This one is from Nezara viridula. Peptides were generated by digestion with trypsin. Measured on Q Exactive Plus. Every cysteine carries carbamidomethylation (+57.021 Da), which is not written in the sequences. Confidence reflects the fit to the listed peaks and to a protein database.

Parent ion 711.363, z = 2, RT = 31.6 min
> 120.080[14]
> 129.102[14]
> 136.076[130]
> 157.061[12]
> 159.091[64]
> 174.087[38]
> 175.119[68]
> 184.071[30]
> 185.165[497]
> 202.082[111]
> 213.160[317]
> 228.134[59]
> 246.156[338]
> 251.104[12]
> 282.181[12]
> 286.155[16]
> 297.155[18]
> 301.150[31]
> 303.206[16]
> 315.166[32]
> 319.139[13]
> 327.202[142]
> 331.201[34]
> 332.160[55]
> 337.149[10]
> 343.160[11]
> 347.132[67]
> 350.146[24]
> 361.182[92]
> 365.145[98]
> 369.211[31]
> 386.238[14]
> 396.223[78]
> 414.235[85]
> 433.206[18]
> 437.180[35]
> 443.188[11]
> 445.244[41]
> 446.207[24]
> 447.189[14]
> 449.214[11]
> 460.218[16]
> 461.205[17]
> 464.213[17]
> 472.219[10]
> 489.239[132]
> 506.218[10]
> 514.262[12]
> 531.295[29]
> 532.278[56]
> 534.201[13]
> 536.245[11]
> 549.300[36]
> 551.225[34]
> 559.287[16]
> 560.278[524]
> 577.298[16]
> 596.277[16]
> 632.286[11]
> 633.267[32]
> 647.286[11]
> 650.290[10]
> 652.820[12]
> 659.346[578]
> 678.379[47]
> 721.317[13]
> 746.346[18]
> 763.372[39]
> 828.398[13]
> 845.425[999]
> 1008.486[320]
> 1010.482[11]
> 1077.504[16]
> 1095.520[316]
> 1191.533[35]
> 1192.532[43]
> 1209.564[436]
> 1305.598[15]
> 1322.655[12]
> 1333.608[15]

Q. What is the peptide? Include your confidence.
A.
  VLNSYWVAQDAR | 0.99

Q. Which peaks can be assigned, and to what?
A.
136.076,immonium Y
159.091,immonium W
174.087,internal NS-28
175.119,y1
184.071,internal NS-18
185.165,a2
202.082,internal NS
213.160,b2
228.134,internal LN
246.156,y2
251.104,internal SY
286.155,internal WV
297.155,internal LNS-18
315.166,internal LNS
327.202,b3
347.132,internal NSY-18
361.182,y3
365.145,internal NSY
386.238,a4
396.223,b4-18
414.235,b4
437.180,internal SYW
472.219,y4-17
489.239,y4
549.300,a5
551.225,internal NSYW
559.287,b5-18
560.278,y5
577.298,b5
596.277,y10-18^2
652.820,y11-18^2
659.346,y6
746.346,b6-17
763.372,b6
828.398,y7-17
845.425,y7
1008.486,y8
1077.504,y9-18
1095.520,y9
1192.532,y10-17
1209.564,y10
1322.655,y11